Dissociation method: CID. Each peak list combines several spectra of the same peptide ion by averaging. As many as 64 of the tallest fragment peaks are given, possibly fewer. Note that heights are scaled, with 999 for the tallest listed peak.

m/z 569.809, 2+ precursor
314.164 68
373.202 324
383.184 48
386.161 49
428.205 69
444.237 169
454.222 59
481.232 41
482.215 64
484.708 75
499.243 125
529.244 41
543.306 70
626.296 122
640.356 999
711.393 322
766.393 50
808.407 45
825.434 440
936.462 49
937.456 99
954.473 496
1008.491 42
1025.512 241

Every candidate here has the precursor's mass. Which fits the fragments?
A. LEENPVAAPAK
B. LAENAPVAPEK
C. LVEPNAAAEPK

Answer: B
The matched b and y ions number 1 for A, 12 for B and 4 for C.

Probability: 99%
Annotation:
- 373.202: y3
- 444.237: y4
- 543.306: y5
- 640.356: y6
- 711.393: y7
- 825.434: y8
- 954.473: y9
- 1025.512: y10
- 314.164: b3
- 428.205: b4
- 499.243: b5
- 766.393: b8
- 808.407: y8-17
- 936.462: y9-18
- 937.456: y9-17
- 1008.491: y10-17
- 481.232: b5-18
- 482.215: b5-17
- 386.161: int(AENA)